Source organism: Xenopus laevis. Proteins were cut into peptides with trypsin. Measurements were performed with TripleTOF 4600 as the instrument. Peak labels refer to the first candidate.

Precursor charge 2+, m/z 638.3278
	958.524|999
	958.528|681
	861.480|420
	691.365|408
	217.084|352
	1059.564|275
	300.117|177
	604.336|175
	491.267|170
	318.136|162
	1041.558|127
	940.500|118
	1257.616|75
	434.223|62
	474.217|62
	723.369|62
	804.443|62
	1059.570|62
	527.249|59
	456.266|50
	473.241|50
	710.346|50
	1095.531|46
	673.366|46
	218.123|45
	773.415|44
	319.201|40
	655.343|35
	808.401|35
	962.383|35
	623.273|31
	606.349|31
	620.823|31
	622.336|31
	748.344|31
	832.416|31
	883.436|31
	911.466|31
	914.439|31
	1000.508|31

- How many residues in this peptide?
  13 residues in total.

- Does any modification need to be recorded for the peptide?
  No, none.

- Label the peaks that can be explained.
  217.084,b_2
300.117,b_3-H2O
319.201,y_3
434.223,y_4
473.241,y_5-H2O
474.217,y_5-NH3
604.336,y_6
691.365,y_7
804.443,y_8
861.480,y_9
940.500,y_10-H2O
958.524,y_10
1041.558,y_11-H2O
1059.570,y_11

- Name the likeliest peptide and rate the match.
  {"SETPGLSIGDTAK": 0.99}

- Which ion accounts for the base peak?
  The peak at m/z 958.524 belongs to y_10, i.e. the last 10 residues (PGLSIGDTAK), charge 1+.

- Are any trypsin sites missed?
  No, none.